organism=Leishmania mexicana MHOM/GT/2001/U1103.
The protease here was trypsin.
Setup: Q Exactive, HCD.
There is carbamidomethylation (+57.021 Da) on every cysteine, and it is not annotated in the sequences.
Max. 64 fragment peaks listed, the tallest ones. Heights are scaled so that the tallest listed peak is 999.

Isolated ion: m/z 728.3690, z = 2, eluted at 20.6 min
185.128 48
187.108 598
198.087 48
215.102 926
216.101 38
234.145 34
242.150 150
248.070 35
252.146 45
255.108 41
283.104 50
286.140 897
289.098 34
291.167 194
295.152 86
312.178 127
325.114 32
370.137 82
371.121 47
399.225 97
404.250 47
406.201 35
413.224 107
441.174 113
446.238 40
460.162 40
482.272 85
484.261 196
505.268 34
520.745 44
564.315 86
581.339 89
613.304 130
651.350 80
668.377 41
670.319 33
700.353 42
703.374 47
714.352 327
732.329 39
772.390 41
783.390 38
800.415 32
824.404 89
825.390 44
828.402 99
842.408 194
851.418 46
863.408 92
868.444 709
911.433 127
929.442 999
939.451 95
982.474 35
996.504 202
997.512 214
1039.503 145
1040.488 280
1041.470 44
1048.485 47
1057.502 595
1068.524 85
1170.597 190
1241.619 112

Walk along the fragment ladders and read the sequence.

The precursor m/z of 728.3690 at charge 2+ translates to a neutral mass of 1454.723 Da.

y series, C-terminal residue first, counted from water plus a proton (19.018):
y2 312.178: +293.160 = a gap, perhaps H + R
y3 413.224: +101.046 = T
y4 484.261: +71.037 = A
y5 613.304: +129.043 = E
y6 714.352: +101.048 = T
y7 842.408: +128.056 = Q
y8 929.442: +87.034 = S
y9 1057.502: +128.060 = Q
y10 1170.597: +113.095 = L/I
y11 1241.619: +71.022 = A
Spacing between the final y ion and MH+: 214.11 = a gap, perhaps D + V

b fragments, read from the N-terminus, starting with one proton (1.007):
b2 215.102: +214.095 = a gap, perhaps D + V
b3 286.140: +71.038 = A
b4 399.225: +113.085 = L/I

From these steps alone: <214.095>ALQSQTEAT<293.160>. Any L could be I.

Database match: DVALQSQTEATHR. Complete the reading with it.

DV accounts for the 214.095 gap (calc. 214.095).
HR accounts for the 293.160 gap (calc. 293.160).
Peptide mass: 1454.711 Da (calculated).

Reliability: very likely
Identified fragments: 929.442: y8 | 215.102: b2 | 286.140: b3 | 187.108: a2 | 1057.502: y9 | 714.352: y6 | 484.261: y4 | 842.408: y7 | 1170.597: y10 | 242.150: internal LQ | 613.304: y5 | 911.433: y8-H2O | 312.178: y2 | 1241.619: y11 | 413.224: y3 | 399.225: b4 | 824.404: y7-H2O | 295.152: y2-NH3 | 185.128: internal AL | 520.745: y9-NH3(2+) | 825.390: y7-NH3